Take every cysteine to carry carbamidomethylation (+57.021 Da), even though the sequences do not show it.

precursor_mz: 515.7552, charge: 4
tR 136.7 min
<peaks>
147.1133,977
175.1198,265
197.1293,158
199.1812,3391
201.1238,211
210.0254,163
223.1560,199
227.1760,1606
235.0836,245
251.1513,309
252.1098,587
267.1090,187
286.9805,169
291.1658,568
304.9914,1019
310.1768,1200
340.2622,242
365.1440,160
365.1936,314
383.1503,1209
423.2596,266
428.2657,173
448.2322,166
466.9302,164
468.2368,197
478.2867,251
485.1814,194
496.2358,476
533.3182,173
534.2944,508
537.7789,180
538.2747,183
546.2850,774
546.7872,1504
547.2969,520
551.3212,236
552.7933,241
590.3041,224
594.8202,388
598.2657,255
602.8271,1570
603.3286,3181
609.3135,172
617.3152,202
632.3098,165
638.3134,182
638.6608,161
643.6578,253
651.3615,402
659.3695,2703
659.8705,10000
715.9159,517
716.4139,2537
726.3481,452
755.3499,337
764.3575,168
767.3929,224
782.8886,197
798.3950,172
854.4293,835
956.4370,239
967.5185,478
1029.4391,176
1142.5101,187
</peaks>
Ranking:
1) MNHLLSMEHLSTDQIYK, 0.99
Modifications: none; Elemental formula: C89H142N24O28S2; Theoretical neutral mass: 2058.9867 Da; Error: +2.4 ppm; Intensity explained: 20%; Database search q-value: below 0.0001; Protein: Aspartate carbamoyltransferase catalytic subunit (pyrB, P65617); Position in protein: 1-17; Order taken from the database: N2-H3, S6-M7, T12-D13
What each peak is:
147.1133 y1
310.1768 y2
365.1440 b3-H2O
383.1503 b3
423.2596 y3
468.2368 a4
496.2358 b4
534.2944 y4-NH3
551.3212 y4
552.7933 y9(2+)
609.3135 b5
617.3152 y10(2+)
638.3134 b11-H2O(2+)
643.6578 y16(3+)
726.3481 y12(2+)
755.3499 b13(2+)
767.3929 y6
782.8886 y13(2+)
854.4293 y7
956.4370 b8
967.5185 y8

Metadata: Sample source (organism): Staphylococcus aureus. The sample: material: cytoplasmic proteins; method: label-free nanoLC-MS/MS. Proteolysis was carried out with trypsin.